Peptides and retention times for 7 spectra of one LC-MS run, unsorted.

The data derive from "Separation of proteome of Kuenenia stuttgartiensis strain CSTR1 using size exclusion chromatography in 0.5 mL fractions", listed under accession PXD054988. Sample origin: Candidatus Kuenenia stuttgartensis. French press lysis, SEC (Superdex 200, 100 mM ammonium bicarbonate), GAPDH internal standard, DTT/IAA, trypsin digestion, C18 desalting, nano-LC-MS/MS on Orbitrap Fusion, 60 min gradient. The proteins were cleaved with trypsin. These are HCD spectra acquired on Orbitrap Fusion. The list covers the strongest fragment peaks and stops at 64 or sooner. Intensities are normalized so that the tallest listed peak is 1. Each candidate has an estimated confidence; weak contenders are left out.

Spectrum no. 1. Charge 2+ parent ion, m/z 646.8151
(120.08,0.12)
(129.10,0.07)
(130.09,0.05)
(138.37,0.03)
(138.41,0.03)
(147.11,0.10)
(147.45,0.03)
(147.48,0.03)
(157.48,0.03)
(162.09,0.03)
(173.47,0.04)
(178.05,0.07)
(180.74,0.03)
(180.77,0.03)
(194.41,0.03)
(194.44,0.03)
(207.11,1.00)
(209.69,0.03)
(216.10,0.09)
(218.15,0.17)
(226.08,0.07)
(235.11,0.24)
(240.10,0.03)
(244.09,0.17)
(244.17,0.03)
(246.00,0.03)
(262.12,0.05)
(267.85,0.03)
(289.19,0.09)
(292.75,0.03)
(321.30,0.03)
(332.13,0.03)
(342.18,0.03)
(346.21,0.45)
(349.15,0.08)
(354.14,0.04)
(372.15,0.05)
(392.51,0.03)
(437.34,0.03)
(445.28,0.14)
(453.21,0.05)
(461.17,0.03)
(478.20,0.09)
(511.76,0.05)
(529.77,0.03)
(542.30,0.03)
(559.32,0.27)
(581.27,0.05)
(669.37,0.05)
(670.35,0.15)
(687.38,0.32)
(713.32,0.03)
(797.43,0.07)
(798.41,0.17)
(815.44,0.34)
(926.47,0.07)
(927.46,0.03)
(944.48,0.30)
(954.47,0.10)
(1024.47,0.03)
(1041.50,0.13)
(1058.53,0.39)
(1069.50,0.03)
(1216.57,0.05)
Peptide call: SFNEQQNVGAAK [high, 99%]
Peaks accounted for:
(120.08,0.12) = imm(F)
(129.10,0.07) = y1-H2O
(130.09,0.05) = y1-NH3
(138.37,0.03) = unknown
(138.41,0.03) = unknown
(147.11,0.10) = y1
(147.45,0.03) = unknown
(147.48,0.03) = unknown
(157.48,0.03) = unknown
(162.09,0.03) = unknown
(173.47,0.04) = unknown
(178.05,0.07) = unknown
(180.74,0.03) = unknown
(180.77,0.03) = unknown
(194.41,0.03) = unknown
(194.44,0.03) = unknown
(207.11,1.00) = a2
(209.69,0.03) = unknown
(216.10,0.09) = int NE-CO
(218.15,0.17) = y2
(226.08,0.07) = int NE-H2O
(235.11,0.24) = b2
(240.10,0.03) = unknown
(244.09,0.17) = int NE
(244.17,0.03) = unknown
(246.00,0.03) = unknown
(262.12,0.05) = int FN
(267.85,0.03) = unknown
(289.19,0.09) = y3
(292.75,0.03) = unknown
(321.30,0.03) = unknown
(332.13,0.03) = b3-NH3
(342.18,0.03) = int QNV
(346.21,0.45) = y4
(349.15,0.08) = b3
(354.14,0.04) = int NEQ-H2O
(372.15,0.05) = int NEQ
(392.51,0.03) = unknown
(437.34,0.03) = unknown
(445.28,0.14) = y5
(453.21,0.05) = unknown
(461.17,0.03) = b4-NH3
(478.20,0.09) = b4
(511.76,0.05) = unknown
(529.77,0.03) = y10++
(542.30,0.03) = y6-NH3
(559.32,0.27) = y6
(581.27,0.05) = unknown
(669.37,0.05) = unknown
(670.35,0.15) = y7-NH3
(687.38,0.32) = y7
(713.32,0.03) = unknown
(797.43,0.07) = unknown
(798.41,0.17) = y8-NH3
(815.44,0.34) = y8
(926.47,0.07) = y9-H2O
(927.46,0.03) = y9-NH3
(944.48,0.30) = y9
(954.47,0.10) = unknown
(1024.47,0.03) = unknown
(1041.50,0.13) = y10-NH3
(1058.53,0.39) = y10
(1069.50,0.03) = unknown
(1216.57,0.05) = unknown
RT (min): 14.7

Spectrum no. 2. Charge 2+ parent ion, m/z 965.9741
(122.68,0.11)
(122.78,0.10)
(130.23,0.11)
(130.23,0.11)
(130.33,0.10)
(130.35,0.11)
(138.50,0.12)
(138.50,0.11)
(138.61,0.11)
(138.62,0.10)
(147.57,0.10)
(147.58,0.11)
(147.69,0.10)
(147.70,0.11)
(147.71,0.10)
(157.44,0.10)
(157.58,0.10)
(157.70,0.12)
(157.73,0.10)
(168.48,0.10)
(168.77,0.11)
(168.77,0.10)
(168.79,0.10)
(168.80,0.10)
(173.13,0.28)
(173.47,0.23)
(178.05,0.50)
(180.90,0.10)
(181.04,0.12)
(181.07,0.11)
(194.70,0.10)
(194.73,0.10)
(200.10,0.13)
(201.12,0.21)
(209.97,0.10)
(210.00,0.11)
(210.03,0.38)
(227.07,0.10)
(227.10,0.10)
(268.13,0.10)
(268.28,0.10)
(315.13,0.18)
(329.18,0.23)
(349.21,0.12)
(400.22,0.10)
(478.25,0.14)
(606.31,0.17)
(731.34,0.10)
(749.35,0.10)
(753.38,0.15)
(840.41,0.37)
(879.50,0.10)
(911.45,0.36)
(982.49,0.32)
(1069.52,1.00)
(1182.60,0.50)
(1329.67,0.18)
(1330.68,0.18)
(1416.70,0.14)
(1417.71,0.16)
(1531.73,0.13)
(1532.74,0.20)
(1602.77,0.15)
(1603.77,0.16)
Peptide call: SLQADSFISAASFQETTK [high, 99%]
Peaks accounted for:
(122.68,0.11) = unknown
(122.78,0.10) = unknown
(130.23,0.11) = unknown
(130.23,0.11) = unknown
(130.33,0.10) = unknown
(130.35,0.11) = unknown
(138.50,0.12) = unknown
(138.50,0.11) = unknown
(138.61,0.11) = unknown
(138.62,0.10) = unknown
(147.57,0.10) = unknown
(147.58,0.11) = unknown
(147.69,0.10) = unknown
(147.70,0.11) = unknown
(147.71,0.10) = unknown
(157.44,0.10) = unknown
(157.58,0.10) = unknown
(157.70,0.12) = unknown
(157.73,0.10) = unknown
(168.48,0.10) = unknown
(168.77,0.11) = unknown
(168.77,0.10) = unknown
(168.79,0.10) = unknown
(168.80,0.10) = unknown
(173.13,0.28) = a2
(173.47,0.23) = unknown
(178.05,0.50) = unknown
(180.90,0.10) = unknown
(181.04,0.12) = unknown
(181.07,0.11) = unknown
(194.70,0.10) = unknown
(194.73,0.10) = unknown
(200.10,0.13) = int QA
(201.12,0.21) = b2
(209.97,0.10) = unknown
(210.00,0.11) = unknown
(210.03,0.38) = unknown
(227.07,0.10) = unknown
(227.10,0.10) = unknown
(268.13,0.10) = unknown
(268.28,0.10) = unknown
(315.13,0.18) = int QAD
(329.18,0.23) = b3
(349.21,0.12) = y3
(400.22,0.10) = b4
(478.25,0.14) = y4
(606.31,0.17) = y5
(731.34,0.10) = b7-H2O
(749.35,0.10) = b7
(753.38,0.15) = y6
(840.41,0.37) = y7
(879.50,0.10) = unknown
(911.45,0.36) = y8
(982.49,0.32) = y9
(1069.52,1.00) = y10
(1182.60,0.50) = y11
(1329.67,0.18) = y12
(1330.68,0.18) = y12 13C
(1416.70,0.14) = y13
(1417.71,0.16) = y13 13C
(1531.73,0.13) = y14
(1532.74,0.20) = y14 13C
(1602.77,0.15) = y15
(1603.77,0.16) = y15 13C
RT (min): 27.8

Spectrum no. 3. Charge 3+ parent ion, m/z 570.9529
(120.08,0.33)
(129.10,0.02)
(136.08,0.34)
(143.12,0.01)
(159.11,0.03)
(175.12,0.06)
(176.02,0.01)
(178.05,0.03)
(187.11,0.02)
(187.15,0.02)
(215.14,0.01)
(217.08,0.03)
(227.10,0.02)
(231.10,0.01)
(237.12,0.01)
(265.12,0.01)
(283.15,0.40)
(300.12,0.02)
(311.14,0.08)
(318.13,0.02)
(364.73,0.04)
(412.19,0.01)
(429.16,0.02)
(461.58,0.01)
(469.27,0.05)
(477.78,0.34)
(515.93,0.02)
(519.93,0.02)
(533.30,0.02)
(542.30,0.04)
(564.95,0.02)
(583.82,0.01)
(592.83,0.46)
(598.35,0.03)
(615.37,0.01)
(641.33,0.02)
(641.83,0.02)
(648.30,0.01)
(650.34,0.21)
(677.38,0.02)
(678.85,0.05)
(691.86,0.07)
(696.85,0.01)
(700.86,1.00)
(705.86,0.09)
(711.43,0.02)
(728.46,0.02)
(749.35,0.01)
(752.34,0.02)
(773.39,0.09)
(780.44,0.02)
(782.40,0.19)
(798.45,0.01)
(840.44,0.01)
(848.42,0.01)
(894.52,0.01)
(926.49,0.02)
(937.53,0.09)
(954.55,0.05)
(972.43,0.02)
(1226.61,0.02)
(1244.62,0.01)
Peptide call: FYTDTEPEINAVRR [high, 99%]
Peaks accounted for:
(120.08,0.33) = imm(F)
(129.10,0.02) = unknown
(136.08,0.34) = imm(Y)
(143.12,0.01) = unknown
(159.11,0.03) = unknown
(175.12,0.06) = y1
(176.02,0.01) = unknown
(178.05,0.03) = unknown
(187.11,0.02) = unknown
(187.15,0.02) = unknown
(215.14,0.01) = unknown
(217.08,0.03) = int TD
(227.10,0.02) = int EP
(231.10,0.01) = int TE
(237.12,0.01) = int YT-CO
(265.12,0.01) = int YT
(283.15,0.40) = a2
(300.12,0.02) = int TDT-H2O
(311.14,0.08) = b2
(318.13,0.02) = int TDT
(364.73,0.04) = y6++
(412.19,0.01) = b3
(429.16,0.02) = unknown
(461.58,0.01) = unknown
(469.27,0.05) = y8-NH3++
(477.78,0.34) = y8++
(515.93,0.02) = unknown
(519.93,0.02) = unknown
(533.30,0.02) = y9-H2O++
(542.30,0.04) = y9++
(564.95,0.02) = p-H2O+++
(583.82,0.01) = y10-H2O++
(592.83,0.46) = y10++
(598.35,0.03) = y5-NH3
(615.37,0.01) = y5
(641.33,0.02) = y11-H2O++
(641.83,0.02) = y11-NH3++
(648.30,0.01) = unknown
(650.34,0.21) = y11++
(677.38,0.02) = unknown
(678.85,0.05) = unknown
(691.86,0.07) = y12-H2O++
(696.85,0.01) = unknown
(700.86,1.00) = y12++
(705.86,0.09) = unknown
(711.43,0.02) = y6-NH3
(728.46,0.02) = y6
(749.35,0.01) = unknown
(752.34,0.02) = unknown
(773.39,0.09) = y13-H2O++
(780.44,0.02) = unknown
(782.40,0.19) = y13++
(798.45,0.01) = unknown
(840.44,0.01) = unknown
(848.42,0.01) = unknown
(894.52,0.01) = unknown
(926.49,0.02) = unknown
(937.53,0.09) = y8-NH3
(954.55,0.05) = y8
(972.43,0.02) = unknown
(1226.61,0.02) = unknown
(1244.62,0.01) = unknown
RT (min): 20.6

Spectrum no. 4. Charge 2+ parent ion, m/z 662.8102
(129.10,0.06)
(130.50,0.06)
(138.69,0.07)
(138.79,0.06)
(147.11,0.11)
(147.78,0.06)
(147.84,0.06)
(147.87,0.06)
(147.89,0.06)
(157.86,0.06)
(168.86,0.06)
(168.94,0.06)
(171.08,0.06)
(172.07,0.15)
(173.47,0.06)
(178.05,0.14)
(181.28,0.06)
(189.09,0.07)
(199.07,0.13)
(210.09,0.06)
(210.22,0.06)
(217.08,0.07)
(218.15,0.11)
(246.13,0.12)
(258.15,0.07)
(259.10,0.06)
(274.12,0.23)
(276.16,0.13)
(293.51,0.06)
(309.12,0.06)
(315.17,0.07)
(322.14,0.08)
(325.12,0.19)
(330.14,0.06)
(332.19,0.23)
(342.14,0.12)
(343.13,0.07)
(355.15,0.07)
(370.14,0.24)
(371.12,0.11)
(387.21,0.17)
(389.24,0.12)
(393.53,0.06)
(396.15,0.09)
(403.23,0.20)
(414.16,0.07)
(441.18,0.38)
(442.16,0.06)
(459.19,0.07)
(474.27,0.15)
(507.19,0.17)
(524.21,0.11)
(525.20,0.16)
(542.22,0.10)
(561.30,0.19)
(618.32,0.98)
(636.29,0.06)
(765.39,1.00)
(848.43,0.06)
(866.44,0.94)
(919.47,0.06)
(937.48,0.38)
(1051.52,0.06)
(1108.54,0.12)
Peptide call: ESGNATFGSAANAK [high, 99%]
Peaks accounted for:
(129.10,0.06) = y1-H2O
(130.50,0.06) = unknown
(138.69,0.07) = unknown
(138.79,0.06) = unknown
(147.11,0.11) = y1
(147.78,0.06) = unknown
(147.84,0.06) = unknown
(147.87,0.06) = unknown
(147.89,0.06) = unknown
(157.86,0.06) = unknown
(168.86,0.06) = unknown
(168.94,0.06) = unknown
(171.08,0.06) = unknown
(172.07,0.15) = int GN
(173.47,0.06) = unknown
(178.05,0.14) = unknown
(181.28,0.06) = unknown
(189.09,0.07) = a2
(199.07,0.13) = b2-H2O
(210.09,0.06) = unknown
(210.22,0.06) = unknown
(217.08,0.07) = b2
(218.15,0.11) = y2
(246.13,0.12) = unknown
(258.15,0.07) = unknown
(259.10,0.06) = int SGN
(274.12,0.23) = unknown
(276.16,0.13) = unknown
(293.51,0.06) = unknown
(309.12,0.06) = unknown
(315.17,0.07) = y3-NH3
(322.14,0.08) = unknown
(325.12,0.19) = unknown
(330.14,0.06) = int SGNA
(332.19,0.23) = y3
(342.14,0.12) = unknown
(343.13,0.07) = unknown
(355.15,0.07) = unknown
(370.14,0.24) = b4-H2O
(371.12,0.11) = b4-NH3
(387.21,0.17) = unknown
(389.24,0.12) = unknown
(393.53,0.06) = unknown
(396.15,0.09) = unknown
(403.23,0.20) = y4
(414.16,0.07) = unknown
(441.18,0.38) = b5-H2O
(442.16,0.06) = b5-NH3
(459.19,0.07) = b5
(474.27,0.15) = y5
(507.19,0.17) = unknown
(524.21,0.11) = unknown
(525.20,0.16) = unknown
(542.22,0.10) = b6-H2O
(561.30,0.19) = y6
(618.32,0.98) = y7
(636.29,0.06) = unknown
(765.39,1.00) = y8
(848.43,0.06) = y9-H2O
(866.44,0.94) = y9
(919.47,0.06) = y10-H2O
(937.48,0.38) = y10
(1051.52,0.06) = y11
(1108.54,0.12) = y12
RT (min): 14.7

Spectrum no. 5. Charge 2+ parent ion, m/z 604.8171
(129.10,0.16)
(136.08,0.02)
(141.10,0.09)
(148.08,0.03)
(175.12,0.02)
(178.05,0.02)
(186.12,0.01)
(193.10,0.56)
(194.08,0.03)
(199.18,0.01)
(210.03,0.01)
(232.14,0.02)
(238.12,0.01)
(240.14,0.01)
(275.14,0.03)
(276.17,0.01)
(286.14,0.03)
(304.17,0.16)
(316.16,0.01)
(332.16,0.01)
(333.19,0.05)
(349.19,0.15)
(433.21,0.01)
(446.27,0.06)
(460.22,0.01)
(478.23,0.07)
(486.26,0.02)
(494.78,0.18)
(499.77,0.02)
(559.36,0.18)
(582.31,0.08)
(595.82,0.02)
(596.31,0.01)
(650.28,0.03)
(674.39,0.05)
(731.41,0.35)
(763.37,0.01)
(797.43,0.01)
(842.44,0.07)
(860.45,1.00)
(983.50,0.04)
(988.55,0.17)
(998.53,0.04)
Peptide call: (cam)-YKEGDIITGR [fairly high, 85%]; alternatively other [very low, 15%]
Peaks accounted for:
(129.10,0.16) = unknown
(136.08,0.02) = imm(Y)
(141.10,0.09) = unknown
(148.08,0.03) = unknown
(175.12,0.02) = y1
(178.05,0.02) = unknown
(186.12,0.01) = unknown
(193.10,0.56) = a1
(194.08,0.03) = unknown
(199.18,0.01) = unknown
(210.03,0.01) = unknown
(232.14,0.02) = y2
(238.12,0.01) = unknown
(240.14,0.01) = unknown
(275.14,0.03) = unknown
(276.17,0.01) = unknown
(286.14,0.03) = int GDI
(304.17,0.16) = unknown
(316.16,0.01) = y3-NH3
(332.16,0.01) = b2-NH3
(333.19,0.05) = y3
(349.19,0.15) = b2
(433.21,0.01) = unknown
(446.27,0.06) = y4
(460.22,0.01) = b3-H2O
(478.23,0.07) = b3
(486.26,0.02) = y9-NH3++
(494.78,0.18) = y9++
(499.77,0.02) = unknown
(559.36,0.18) = y5
(582.31,0.08) = unknown
(595.82,0.02) = p-H2O++
(596.31,0.01) = p-NH3++
(650.28,0.03) = b5
(674.39,0.05) = y6
(731.41,0.35) = y7
(763.37,0.01) = b6
(797.43,0.01) = unknown
(842.44,0.07) = y8-H2O
(860.45,1.00) = y8
(983.50,0.04) = unknown
(988.55,0.17) = y9
(998.53,0.04) = unknown
RT (min): 17.7

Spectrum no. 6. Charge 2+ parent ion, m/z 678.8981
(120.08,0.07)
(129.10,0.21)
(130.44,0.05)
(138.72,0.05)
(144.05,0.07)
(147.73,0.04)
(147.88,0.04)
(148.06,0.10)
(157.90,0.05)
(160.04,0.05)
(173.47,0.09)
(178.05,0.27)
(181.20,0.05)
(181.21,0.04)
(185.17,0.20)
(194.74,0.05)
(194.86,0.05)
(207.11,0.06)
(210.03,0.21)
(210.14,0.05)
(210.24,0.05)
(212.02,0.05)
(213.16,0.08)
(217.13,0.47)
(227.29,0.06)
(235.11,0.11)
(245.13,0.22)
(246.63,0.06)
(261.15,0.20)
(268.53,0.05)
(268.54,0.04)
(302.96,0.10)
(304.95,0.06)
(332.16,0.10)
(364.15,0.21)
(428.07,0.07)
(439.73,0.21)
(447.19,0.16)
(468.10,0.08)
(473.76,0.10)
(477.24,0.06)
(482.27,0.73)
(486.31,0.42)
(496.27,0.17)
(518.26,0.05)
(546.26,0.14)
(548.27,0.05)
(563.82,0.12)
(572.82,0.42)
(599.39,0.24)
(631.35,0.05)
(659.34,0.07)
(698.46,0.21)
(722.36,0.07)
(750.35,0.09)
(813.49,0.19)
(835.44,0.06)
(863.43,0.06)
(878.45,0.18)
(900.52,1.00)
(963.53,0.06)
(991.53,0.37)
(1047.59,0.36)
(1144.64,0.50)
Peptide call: IVPFSDVIPTLR [high, 99%]
Peaks accounted for:
(120.08,0.07) = imm(F)
(129.10,0.21) = unknown
(130.44,0.05) = unknown
(138.72,0.05) = unknown
(144.05,0.07) = unknown
(147.73,0.04) = unknown
(147.88,0.04) = unknown
(148.06,0.10) = unknown
(157.90,0.05) = unknown
(160.04,0.05) = unknown
(173.47,0.09) = unknown
(178.05,0.27) = unknown
(181.20,0.05) = unknown
(181.21,0.04) = unknown
(185.17,0.20) = a2
(194.74,0.05) = unknown
(194.86,0.05) = unknown
(207.11,0.06) = unknown
(210.03,0.21) = unknown
(210.14,0.05) = unknown
(210.24,0.05) = unknown
(212.02,0.05) = unknown
(213.16,0.08) = b2
(217.13,0.47) = unknown
(227.29,0.06) = unknown
(235.11,0.11) = unknown
(245.13,0.22) = unknown
(246.63,0.06) = unknown
(261.15,0.20) = unknown
(268.53,0.05) = unknown
(268.54,0.04) = unknown
(302.96,0.10) = unknown
(304.95,0.06) = unknown
(332.16,0.10) = int PFS
(364.15,0.21) = unknown
(428.07,0.07) = unknown
(439.73,0.21) = unknown
(447.19,0.16) = int PFSD
(468.10,0.08) = unknown
(473.76,0.10) = unknown
(477.24,0.06) = unknown
(482.27,0.73) = unknown
(486.31,0.42) = y4
(496.27,0.17) = unknown
(518.26,0.05) = unknown
(546.26,0.14) = int PFSDV
(548.27,0.05) = unknown
(563.82,0.12) = y10-H2O++
(572.82,0.42) = y10++
(599.39,0.24) = y5
(631.35,0.05) = a6
(659.34,0.07) = b6
(698.46,0.21) = y6
(722.36,0.07) = unknown
(750.35,0.09) = unknown
(813.49,0.19) = y7
(835.44,0.06) = unknown
(863.43,0.06) = unknown
(878.45,0.18) = unknown
(900.52,1.00) = y8
(963.53,0.06) = unknown
(991.53,0.37) = unknown
(1047.59,0.36) = y9
(1144.64,0.50) = y10
RT (min): 31.5

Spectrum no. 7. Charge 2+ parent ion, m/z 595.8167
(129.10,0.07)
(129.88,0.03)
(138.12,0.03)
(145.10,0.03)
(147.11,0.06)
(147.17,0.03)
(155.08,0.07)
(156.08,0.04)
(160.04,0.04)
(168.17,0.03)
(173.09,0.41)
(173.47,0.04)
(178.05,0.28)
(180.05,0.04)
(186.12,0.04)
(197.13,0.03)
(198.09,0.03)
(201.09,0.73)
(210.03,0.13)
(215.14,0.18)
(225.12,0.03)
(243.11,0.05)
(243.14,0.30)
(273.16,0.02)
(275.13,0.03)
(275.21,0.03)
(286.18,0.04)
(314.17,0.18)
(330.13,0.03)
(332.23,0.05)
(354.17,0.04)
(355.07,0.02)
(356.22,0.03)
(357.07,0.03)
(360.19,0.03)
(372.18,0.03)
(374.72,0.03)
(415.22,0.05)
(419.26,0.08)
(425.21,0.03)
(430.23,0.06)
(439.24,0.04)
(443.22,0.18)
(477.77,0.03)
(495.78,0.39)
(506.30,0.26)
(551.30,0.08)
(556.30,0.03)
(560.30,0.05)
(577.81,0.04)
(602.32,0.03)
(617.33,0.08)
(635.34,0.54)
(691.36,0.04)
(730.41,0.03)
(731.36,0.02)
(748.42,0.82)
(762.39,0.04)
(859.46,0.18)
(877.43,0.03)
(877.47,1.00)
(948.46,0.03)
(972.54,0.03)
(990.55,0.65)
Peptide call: AEIEIESSGKK [high, 99%]
Peaks accounted for:
(129.10,0.07) = y1-H2O
(129.88,0.03) = unknown
(138.12,0.03) = unknown
(145.10,0.03) = unknown
(147.11,0.06) = y1
(147.17,0.03) = unknown
(155.08,0.07) = unknown
(156.08,0.04) = unknown
(160.04,0.04) = unknown
(168.17,0.03) = unknown
(173.09,0.41) = a2
(173.47,0.04) = unknown
(178.05,0.28) = unknown
(180.05,0.04) = unknown
(186.12,0.04) = int GK
(197.13,0.03) = unknown
(198.09,0.03) = unknown
(201.09,0.73) = b2
(210.03,0.13) = unknown
(215.14,0.18) = int EI-CO
(225.12,0.03) = int EI-H2O
(243.11,0.05) = unknown
(243.14,0.30) = int EI
(273.16,0.02) = int SGK
(275.13,0.03) = unknown
(275.21,0.03) = y2
(286.18,0.04) = a3
(314.17,0.18) = b3
(330.13,0.03) = unknown
(332.23,0.05) = y3
(354.17,0.04) = int EIE-H2O
(355.07,0.02) = unknown
(356.22,0.03) = int IEI
(357.07,0.03) = unknown
(360.19,0.03) = int SSGK
(372.18,0.03) = int EIE
(374.72,0.03) = y7++
(415.22,0.05) = a4
(419.26,0.08) = y4
(425.21,0.03) = b4-H2O
(430.23,0.06) = y8-H2O++
(439.24,0.04) = y8++
(443.22,0.18) = b4
(477.77,0.03) = unknown
(495.78,0.39) = y9++
(506.30,0.26) = y5
(551.30,0.08) = y10-H2O++
(556.30,0.03) = b5
(560.30,0.05) = y10++
(577.81,0.04) = unknown
(602.32,0.03) = unknown
(617.33,0.08) = y6-H2O
(635.34,0.54) = y6
(691.36,0.04) = unknown
(730.41,0.03) = y7-H2O
(731.36,0.02) = unknown
(748.42,0.82) = y7
(762.39,0.04) = unknown
(859.46,0.18) = y8-H2O
(877.43,0.03) = unknown
(877.47,1.00) = y8
(948.46,0.03) = unknown
(972.54,0.03) = y9-H2O
(990.55,0.65) = y9
RT (min): 14.1